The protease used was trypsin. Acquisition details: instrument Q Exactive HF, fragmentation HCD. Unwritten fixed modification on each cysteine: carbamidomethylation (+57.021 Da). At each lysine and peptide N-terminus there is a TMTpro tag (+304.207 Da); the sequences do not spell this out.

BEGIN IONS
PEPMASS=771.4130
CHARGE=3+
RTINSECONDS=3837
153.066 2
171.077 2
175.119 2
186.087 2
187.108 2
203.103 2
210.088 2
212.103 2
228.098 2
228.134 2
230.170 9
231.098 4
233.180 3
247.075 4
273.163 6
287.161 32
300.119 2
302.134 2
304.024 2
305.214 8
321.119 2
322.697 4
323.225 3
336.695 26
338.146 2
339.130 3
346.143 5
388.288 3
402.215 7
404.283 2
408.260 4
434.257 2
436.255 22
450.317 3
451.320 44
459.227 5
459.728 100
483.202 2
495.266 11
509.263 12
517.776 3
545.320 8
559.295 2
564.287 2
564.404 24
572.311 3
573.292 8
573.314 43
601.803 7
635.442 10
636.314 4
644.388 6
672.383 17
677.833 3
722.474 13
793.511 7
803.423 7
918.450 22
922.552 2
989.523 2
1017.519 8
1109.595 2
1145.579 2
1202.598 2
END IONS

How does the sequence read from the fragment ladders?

Charge 3+ and m/z 771.4130 put the neutral mass of the precursor at 2311.217 Da.

The y ions, taken from the C-terminus, build up from water plus a proton (19.018):
y1 451.320: +432.302 = K(+304.21)
y2 564.404: +113.084 = L/I
y3 635.442: +71.038 = A
y4 722.474: +87.032 = S
y5 793.511: +71.037 = A
y6 922.552: +129.041 = E
Subtract the last y ion from the whole peptide (MH+): 1389.67 = a gap that this step does not resolve

From a start of one proton (1.007), the b ions read from the N-terminal end:
b1 436.255: +435.248 = M with the terminal +304.21
b2 573.314: +137.059 = H
b3 672.383: +99.069 = V
b4 803.423: +131.040 = M
b5 918.450: +115.027 = D
b6 1017.519: +99.069 = V
b7 1145.579: +128.060 = Q
b8 1202.598: +57.019 = G

The complement of y 922.552 lies 188.08 from b 1202.598: a gap that may be G + M, or S + T (this step gives no order)

Together the steps give MHVMDVQG<gap 188.08>EASALK, with each open stretch written as its mass. Any L could be I.

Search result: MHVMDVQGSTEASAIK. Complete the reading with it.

The gap of 188.08 is ST, calculated 188.080.
The whole peptide comes to 2311.216 Da, against 2311.217 measured.

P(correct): 99%
Ions assigned: 186.09 int. QG; 203.10 int. TE-CO; 228.13 int. VQ; 231.10 int. TE; 247.08 int. MD; 287.16 b_2++; 302.13 int. TEA; 305.21 tag ion; 336.70 b_3++; 346.14 int. VMD; 402.22 b_4++; 408.26 a_1+; 436.26 b_1+; 451.32 y_1+; 459.73 b_5++; 483.20 int. HVMD; 509.26 b_6++; 545.32 a_2+; 564.29 b_7-H2O++; 564.40 y_2+; 573.29 b_7++; 573.31 b_2+; 601.80 b_8++; 635.44 y_3+; 636.31 b_9-H2O++; 644.39 a_3+; 672.38 b_3+; 722.47 y_4+; 793.51 y_5+; 803.42 b_4+; 918.45 b_5+; 922.55 y_6+; 989.52 a_6+; 1017.52 b_6+; 1145.58 b_7+; 1202.60 b_8+